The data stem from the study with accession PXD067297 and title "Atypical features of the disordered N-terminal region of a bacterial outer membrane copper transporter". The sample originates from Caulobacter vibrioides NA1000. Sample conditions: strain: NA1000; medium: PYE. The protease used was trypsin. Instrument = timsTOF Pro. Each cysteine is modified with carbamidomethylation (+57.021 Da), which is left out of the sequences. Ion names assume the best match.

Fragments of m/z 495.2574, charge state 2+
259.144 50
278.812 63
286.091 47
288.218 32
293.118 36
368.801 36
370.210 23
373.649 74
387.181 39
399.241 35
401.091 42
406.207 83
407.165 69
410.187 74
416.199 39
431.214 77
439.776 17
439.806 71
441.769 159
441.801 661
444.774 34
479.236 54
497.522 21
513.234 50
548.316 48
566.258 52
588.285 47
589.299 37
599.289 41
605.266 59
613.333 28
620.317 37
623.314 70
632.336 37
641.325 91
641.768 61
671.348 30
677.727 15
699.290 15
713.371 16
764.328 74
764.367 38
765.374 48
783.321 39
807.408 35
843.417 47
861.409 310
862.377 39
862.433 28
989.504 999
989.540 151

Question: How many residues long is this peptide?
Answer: A total of 10 residues.

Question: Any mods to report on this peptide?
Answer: No, nothing to report.

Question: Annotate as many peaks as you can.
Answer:
620.317 → y6
764.367 → y8
861.409 → y9
431.214 → y9++
370.210 → b4
641.325 → b7
843.417 → b9
623.314 → b7-H2O
613.333 → a7

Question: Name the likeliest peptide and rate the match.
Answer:
  KPGSSPSAMK (0.99)

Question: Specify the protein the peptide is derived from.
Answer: Protein translocase subunit SecE (secE, A0A0H3CEJ9), residues 4 to 13.

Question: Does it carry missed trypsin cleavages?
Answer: No.

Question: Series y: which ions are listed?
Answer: y6, y8 and y9.